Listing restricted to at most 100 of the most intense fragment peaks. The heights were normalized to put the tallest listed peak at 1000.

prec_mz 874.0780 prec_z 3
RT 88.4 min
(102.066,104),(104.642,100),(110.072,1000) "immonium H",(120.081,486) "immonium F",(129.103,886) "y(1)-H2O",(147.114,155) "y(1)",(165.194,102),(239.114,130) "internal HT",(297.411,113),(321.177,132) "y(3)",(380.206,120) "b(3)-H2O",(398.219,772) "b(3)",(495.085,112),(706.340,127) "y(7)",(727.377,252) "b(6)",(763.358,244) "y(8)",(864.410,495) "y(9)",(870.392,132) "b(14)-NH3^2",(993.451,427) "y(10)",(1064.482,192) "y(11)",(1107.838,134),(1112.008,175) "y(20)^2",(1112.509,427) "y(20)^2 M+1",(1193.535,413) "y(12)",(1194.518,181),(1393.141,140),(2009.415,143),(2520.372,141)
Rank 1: FLHTLDWQEEKEAETGAENASSK
Estimated probability: 90%
Modified residues: none
Calculated monoisotopic mass: 2619.2089 Da
Share of listed intensity explained: 84%
Neutral mass: 2619.212 Da

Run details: The sample derives from Homo sapiens. Conditions of this sample: material: cell line. Protein cleavage by trypsin. The spectra were recorded with HCD fragmentation.